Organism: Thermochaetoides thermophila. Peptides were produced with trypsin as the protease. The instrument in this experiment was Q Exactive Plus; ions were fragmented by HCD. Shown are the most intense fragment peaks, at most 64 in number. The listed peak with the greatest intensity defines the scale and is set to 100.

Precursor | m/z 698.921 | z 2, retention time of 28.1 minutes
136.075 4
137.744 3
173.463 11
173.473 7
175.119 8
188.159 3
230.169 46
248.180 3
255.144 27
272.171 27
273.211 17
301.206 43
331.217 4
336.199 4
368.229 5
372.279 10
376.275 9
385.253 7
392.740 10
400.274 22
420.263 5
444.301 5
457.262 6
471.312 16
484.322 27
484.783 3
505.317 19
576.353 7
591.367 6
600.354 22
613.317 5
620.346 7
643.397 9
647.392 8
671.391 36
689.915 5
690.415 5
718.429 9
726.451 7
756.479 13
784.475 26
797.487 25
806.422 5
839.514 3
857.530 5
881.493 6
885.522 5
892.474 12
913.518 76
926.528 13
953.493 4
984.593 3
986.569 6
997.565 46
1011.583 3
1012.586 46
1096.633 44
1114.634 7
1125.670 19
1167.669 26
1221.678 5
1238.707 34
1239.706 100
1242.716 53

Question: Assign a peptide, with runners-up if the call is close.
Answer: (+229.16)-AVAEALEVIPR
ID confidence: 0.99
Other possibilities: none close

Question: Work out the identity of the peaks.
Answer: 175.119 = y1 | 230.169 = cleaved tag | 255.144 = y2-NH3 | 272.171 = y2 | 273.211 = a1 | 301.206 = b1 | 368.229 = y3-NH3 | 372.279 = a2 | 385.253 = y3 | 400.274 = b2 | 471.312 = b3 | 484.322 = y4 | 600.354 = b4 | 643.397 = a5 | 671.391 = b5 | 689.915 = prec-H2O^2+ | 690.415 = prec-H2O^2+ isotope | 726.451 = y6 | 756.479 = a6 | 784.475 = b6 | 797.487 = y7 | 885.522 = a7 | 913.518 = b7 | 926.528 = y8 | 984.593 = a8 | 997.565 = y9 | 1012.586 = b8 | 1096.633 = y10 | 1125.670 = b9

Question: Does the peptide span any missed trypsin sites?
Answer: The peptide contains none.

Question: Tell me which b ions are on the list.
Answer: b1, b2, b3, b4, b5, b6, b7, b8 and b9.